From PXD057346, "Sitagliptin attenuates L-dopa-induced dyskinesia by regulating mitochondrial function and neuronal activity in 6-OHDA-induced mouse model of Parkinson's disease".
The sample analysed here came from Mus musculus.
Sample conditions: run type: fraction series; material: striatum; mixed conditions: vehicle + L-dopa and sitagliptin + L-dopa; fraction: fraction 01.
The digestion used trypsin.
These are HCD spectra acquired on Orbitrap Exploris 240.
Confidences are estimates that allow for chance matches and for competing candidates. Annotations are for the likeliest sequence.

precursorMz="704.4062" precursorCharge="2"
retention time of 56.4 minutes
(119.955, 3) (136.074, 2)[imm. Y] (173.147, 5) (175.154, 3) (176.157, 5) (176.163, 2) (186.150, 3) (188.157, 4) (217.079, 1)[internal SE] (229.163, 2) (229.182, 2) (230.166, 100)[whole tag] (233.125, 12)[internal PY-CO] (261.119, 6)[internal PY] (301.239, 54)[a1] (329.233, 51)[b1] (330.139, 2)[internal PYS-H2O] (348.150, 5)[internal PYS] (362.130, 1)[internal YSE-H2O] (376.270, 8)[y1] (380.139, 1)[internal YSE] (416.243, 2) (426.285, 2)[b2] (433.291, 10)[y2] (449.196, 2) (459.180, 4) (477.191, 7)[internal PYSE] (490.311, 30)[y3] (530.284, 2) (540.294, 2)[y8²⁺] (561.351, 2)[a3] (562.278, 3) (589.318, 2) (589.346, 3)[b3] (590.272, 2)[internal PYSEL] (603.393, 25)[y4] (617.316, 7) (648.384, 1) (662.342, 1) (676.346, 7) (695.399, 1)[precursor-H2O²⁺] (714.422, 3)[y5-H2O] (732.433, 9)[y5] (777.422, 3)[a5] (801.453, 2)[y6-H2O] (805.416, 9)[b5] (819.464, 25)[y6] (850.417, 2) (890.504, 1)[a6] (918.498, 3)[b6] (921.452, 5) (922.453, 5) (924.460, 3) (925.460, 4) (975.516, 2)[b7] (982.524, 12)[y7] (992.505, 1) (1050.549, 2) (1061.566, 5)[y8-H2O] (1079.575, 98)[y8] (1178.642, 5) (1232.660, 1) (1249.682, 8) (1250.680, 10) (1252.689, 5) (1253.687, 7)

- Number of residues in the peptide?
  It contains 9 residues.

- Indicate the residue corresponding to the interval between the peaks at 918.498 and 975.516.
  Gap of 57.018 observed, consistent with residue mass 57.021 for glycine (G).

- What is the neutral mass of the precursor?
  The calculation (m/z − 1.00728) × 2 returns 1406.798 Da.

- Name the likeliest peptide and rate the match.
  [TMT6plex]-VPYSELGGK[TMT6plex], very strong